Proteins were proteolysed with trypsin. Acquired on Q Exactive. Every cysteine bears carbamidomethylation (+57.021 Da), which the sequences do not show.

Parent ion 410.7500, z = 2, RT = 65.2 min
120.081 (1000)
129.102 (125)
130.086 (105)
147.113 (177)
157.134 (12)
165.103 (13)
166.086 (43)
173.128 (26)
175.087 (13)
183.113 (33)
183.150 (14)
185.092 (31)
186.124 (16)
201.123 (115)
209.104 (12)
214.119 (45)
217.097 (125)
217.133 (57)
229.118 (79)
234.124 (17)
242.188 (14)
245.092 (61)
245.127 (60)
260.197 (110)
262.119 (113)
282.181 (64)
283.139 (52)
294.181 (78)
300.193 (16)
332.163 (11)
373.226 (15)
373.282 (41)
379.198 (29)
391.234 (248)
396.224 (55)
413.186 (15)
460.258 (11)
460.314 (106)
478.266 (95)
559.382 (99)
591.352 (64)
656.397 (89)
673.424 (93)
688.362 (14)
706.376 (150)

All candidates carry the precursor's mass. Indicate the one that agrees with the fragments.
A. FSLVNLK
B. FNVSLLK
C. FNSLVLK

Option B: FNVSLLK.

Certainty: high, 99%
Peak assignments: 120.081: immonium F | 129.102: y1-H2O | 130.086: y1-NH3 | 147.113: y1 | 173.128: internal SL-CO | 183.113: internal SL-H2O | 186.124: internal NV-CO | 201.123: internal SL | 214.119: internal NV | 234.124: a2 | 242.188: y2-H2O | 245.092: b2-NH3 | 260.197: y2 | 262.119: b2 | 282.181: internal VSL-H2O | 300.193: internal VSL | 373.282: y3 | 460.314: y4 | 559.382: y5 | 656.397: y6-NH3 | 673.424: y6
Probable co-eluting peptide: IDLSPFK, 2+, precursor 410.23. Ions: 229.118: b2 | 294.181: y2 | 391.234: y3 | 478.266: y4 | 591.352: y5 | 706.376: y6